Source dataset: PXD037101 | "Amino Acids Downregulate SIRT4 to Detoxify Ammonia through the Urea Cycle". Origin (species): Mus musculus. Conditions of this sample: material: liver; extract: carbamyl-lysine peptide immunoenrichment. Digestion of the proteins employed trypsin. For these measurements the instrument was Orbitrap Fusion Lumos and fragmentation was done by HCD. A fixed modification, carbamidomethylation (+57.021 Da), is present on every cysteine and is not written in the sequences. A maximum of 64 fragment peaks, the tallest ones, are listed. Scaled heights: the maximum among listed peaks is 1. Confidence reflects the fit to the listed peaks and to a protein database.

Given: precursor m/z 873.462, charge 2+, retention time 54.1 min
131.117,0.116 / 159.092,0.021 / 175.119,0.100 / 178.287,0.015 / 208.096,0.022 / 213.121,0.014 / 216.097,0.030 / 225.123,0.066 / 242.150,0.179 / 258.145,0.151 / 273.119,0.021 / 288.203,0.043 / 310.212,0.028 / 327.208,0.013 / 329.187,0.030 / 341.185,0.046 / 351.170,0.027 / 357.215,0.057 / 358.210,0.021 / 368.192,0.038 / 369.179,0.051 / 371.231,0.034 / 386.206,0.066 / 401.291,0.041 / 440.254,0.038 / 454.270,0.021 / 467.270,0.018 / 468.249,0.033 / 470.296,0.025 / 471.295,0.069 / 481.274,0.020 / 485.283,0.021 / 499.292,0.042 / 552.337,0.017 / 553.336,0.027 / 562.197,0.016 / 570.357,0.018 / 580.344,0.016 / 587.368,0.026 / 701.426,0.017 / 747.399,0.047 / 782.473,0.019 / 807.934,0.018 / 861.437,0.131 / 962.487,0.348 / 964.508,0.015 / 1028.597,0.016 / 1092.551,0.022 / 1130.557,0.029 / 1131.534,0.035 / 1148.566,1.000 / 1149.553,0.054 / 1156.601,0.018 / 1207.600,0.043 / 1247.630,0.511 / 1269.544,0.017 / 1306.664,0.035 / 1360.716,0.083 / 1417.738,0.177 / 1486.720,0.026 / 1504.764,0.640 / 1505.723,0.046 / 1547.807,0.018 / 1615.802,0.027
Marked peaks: 175.12 = y1, 288.20 = y2, 401.29 = y3, 587.37 = y4, 747.40 = y5, 861.44 = y6, 962.49 = y7, 1148.57 = y8, 1247.63 = y9, 1360.72 = y10, 1417.74 = y11, 1504.76 = y12, 242.15 = b2, 329.19 = b3, 386.21 = b4, 499.29 = b5, 1130.56 = y8-H2O, 1131.53 = y8-NH3, 1615.80 = y13-NH3, 225.12 = b2-NH3, 368.19 = b4-H2O, 369.18 = b4-NH3, 481.27 = b5-H2O, 580.34 = b6-H2O, 358.21 = a4, 471.30 = a5, 216.10 = internal QS, 258.15 = internal SGL, 273.12 = internal QSG, 357.22 = internal SGLV, 159.09 = immonium W
Best match: LQSGLVWTNCWLIR
Assignment confidence: confident, 99%
Calculated monoisotopic mass: 1744.9083 Da
Explained intensity: 82%
Source protein: 2-aminomuconic semialdehyde dehydrogenase (Aldh8a1, Q8BH00)
Protein positions: 438-451
Protein's organism: Mus musculus
Observed mass: 1744.909 Da
Stretches of unproven order: L1-Q2